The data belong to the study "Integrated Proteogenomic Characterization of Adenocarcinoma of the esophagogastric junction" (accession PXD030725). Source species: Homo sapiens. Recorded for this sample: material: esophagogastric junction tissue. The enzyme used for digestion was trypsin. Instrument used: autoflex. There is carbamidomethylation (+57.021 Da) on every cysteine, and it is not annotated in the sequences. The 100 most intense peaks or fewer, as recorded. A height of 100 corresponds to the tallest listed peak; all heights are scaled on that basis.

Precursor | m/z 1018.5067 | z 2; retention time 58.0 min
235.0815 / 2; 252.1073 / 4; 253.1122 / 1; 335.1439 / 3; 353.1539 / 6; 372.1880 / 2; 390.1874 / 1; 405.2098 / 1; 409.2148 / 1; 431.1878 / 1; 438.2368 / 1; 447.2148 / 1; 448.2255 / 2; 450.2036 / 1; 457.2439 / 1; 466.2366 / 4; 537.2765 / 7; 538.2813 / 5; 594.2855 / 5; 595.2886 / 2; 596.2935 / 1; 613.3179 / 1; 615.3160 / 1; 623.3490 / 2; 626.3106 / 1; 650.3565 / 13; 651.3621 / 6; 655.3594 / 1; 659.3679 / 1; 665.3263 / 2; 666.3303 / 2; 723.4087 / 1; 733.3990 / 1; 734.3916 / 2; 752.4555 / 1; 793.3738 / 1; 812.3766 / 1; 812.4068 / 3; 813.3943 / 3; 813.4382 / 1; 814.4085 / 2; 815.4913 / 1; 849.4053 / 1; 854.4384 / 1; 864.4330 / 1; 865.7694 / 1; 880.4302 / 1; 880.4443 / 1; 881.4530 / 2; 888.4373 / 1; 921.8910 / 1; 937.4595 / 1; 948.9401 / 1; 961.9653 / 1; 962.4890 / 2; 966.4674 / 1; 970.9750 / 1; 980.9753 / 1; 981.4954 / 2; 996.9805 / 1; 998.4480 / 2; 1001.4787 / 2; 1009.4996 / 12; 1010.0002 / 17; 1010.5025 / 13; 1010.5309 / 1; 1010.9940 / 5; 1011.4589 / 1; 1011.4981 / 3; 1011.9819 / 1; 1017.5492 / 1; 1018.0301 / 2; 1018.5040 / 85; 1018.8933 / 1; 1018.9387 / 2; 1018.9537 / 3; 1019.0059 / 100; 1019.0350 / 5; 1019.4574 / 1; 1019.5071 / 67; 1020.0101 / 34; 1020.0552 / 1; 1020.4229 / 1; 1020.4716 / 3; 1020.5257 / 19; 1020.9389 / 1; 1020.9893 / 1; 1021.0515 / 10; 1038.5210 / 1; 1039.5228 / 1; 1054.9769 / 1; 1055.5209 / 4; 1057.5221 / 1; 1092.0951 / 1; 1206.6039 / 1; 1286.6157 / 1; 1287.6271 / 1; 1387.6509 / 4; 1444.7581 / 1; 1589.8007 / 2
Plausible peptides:
1. NHTLALTETGSVFAFGENK - 99%
Modified residues: none
Formula: C90H138N24O30
Calculated monoisotopic mass: 2035.0011 Da
Cleavages seen: 13 of 18
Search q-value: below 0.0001
From protein: Protein RCC2 (RCC2, Q9P258)
Residues: 212-230
Species: Homo sapiens
Order not shown by the fragments: N1-H2, T7-E8, S11-V12, G16-E17, N18-K19
Matched peaks: 447.21 (y4); 594.29 (y5); 665.33 (y6); 812.41 (y7); 1055.52 (y10); 252.11 (b2); 353.15 (b3); 466.24 (b4); 537.28 (b5); 650.36 (b6); 880.44 (b8); 981.50 (b9); 1038.52 (b10); 1589.80 (b15); 888.44 (b17^2); 372.19 (y3-H2O); 235.08 (b2-NH3); 335.14 (b3-H2O); 448.23 (b4-H2O); 733.40 (b7-H2O); 734.39 (b7-NH3); 1020.53 (b10-H2O); 1206.60 (b12-H2O); 1009.50 (p-H2O^2); 1010.00 (p-NH3^2); 1018.50 (p^2); 405.21 (int SVFA); 253.11 (b2 M+1); 595.29 (y5 M+1); 596.29 (y5 M+2); 651.36 (b6 M+1); 1010.50 (p-NH3^2 M+1); 1039.52 (b10 M+1)